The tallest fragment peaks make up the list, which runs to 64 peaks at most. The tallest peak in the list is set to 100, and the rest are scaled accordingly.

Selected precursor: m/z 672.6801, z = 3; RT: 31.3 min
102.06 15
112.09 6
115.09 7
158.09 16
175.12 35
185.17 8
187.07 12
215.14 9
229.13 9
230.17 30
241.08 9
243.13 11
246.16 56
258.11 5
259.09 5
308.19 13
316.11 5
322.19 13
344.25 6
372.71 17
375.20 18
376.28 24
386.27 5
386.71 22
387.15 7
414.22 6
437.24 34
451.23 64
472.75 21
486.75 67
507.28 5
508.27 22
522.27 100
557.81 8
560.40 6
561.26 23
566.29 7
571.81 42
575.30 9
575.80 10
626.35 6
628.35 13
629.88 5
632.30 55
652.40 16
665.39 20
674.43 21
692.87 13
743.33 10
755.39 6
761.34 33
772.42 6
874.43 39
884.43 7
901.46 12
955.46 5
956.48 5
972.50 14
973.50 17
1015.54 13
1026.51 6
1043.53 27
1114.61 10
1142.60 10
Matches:
1. (+229.16)-RQEEEAAVLEAGEEAR - confident, 99%
PTMs: a TMT 6/10/11-plex tag on the N-terminus; Precursor mass error: +3.1 ppm; Matched intensity: 77%; Bonds covered: 13 of 15; From protein: Myosin-14 (Myh14, Q6URW6); Location: 1400-1415; Taxon: Mus musculus; Order not fixed by the main ion series: Q2-E3, G12-E13
Marked peaks: 175.12 (y(1)), 246.16 (y(2)), 375.20 (y(3)), 561.26 (y(5)), 632.30 (y(6)), 761.34 (y(7)), 874.43 (y(8)), 973.50 (y(9)), 386.27 (b(1)), 322.19 (b(3)^2), 772.42 (b(4)), 386.71 (b(4)^2), 901.46 (b(5)), 451.23 (b(5)^2), 972.50 (b(6)), 486.75 (b(6)^2), 1043.53 (b(7)), 522.27 (b(7)^2), 1142.60 (b(8)), 571.81 (b(8)^2), 628.35 (b(9)^2), 692.87 (b(10)^2), 158.09 (y(1)-NH3), 229.13 (y(2)-NH3), 743.33 (y(7)-H2O), 626.35 (b(3)-NH3), 755.39 (b(4)-NH3), 884.43 (b(5)-NH3), 955.46 (b(6)-NH3), 1026.51 (b(7)-NH3), 1015.54 (a(7)), 1114.61 (a(8)), 187.07 (internal GE), 215.14 (internal LE-CO), 241.08 (internal EE-H2O), 243.13 (internal LE), 258.11 (internal QE), 259.09 (internal EE), 316.11 (internal GEE), 387.15 (internal QEE), 102.06 (imm. E), 112.09 (imm. R-NH3), 230.17 (cleaved tag)

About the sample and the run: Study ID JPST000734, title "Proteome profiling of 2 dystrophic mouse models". Sample origin: Mus musculus. Experimental condition: strain: C57BL/6 background; material: tibialis anterior muscle; health: mixed: healthy and Duchenne muscular dystrophy models; multiplexed genotypes: wild type, mdx, mdx52 (3 mice each); fraction: IEF fraction 29. Proteins were cut into peptides with trypsin. The mass spectrometer used was Q Exactive, with HCD as the fragmentation method.